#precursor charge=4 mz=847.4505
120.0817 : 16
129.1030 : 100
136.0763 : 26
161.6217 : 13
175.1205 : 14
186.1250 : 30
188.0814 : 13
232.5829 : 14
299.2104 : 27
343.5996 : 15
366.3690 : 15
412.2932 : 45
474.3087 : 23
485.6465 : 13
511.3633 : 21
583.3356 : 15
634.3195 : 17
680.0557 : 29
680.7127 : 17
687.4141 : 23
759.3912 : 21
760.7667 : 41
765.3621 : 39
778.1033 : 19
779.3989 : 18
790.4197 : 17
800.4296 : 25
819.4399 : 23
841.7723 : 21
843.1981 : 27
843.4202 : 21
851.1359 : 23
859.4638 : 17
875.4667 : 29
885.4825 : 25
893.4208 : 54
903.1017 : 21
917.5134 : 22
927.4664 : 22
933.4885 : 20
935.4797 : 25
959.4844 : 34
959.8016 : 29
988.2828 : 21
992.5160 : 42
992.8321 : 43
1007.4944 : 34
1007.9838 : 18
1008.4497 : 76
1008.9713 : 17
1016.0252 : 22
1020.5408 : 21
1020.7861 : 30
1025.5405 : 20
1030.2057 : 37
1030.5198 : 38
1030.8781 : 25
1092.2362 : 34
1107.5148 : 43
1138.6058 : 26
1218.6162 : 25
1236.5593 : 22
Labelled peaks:
| m/z | ion |
|---|---|
| 1008.4497 | y9+ |
| 893.4208 | y8+ |
| 412.2932 | b4+ |
| 1107.5148 | y10+ |
| 992.5160 | y27+++ |
| 760.7667 | b21+++ |
| 765.3621 | y6+ |
| 1030.2057 | y28+++ |
| 1007.4944 | y18++ |
| 959.4844 | y26+++ |
| 186.1250 | internal GK |
| 680.0557 | b19+++ |
| 843.1981 | precursor-NH3++++ |
| 299.2104 | b3+ |
| 136.0763 | Imm-Y |
| 687.4141 | b13++ |
| 851.1359 | b24+++ |
| 1236.5593 | y11+ |
| 511.3633 | b5+ |
| 634.3195 | y5+ |
| 175.1205 | y1+ |
Matches:
1. IGKIVVAYDKTGKPITTHDLEVDGAMAAWMR (90%)
Chemical formula: C151H244N40O44S2; Calculated monoisotopic mass: 3385.7527 Da; Mass error: +6.0 ppm; Matched intensity: 42%; Cleavages seen: 13 of 30; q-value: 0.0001; From protein: Formate--tetrahydrofolate ligase (fhs, A0A8S0VVP6); Position in protein: 240-270; Precursor neutral mass: 3385.773 Da

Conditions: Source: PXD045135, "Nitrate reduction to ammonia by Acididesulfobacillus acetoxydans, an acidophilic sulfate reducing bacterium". The sample was obtained from Acididesulfobacillus acetoxydans. The sample was digested using trypsin. Peptides were fragmented with HCD and the spectra were recorded on Orbitrap Exploris 480.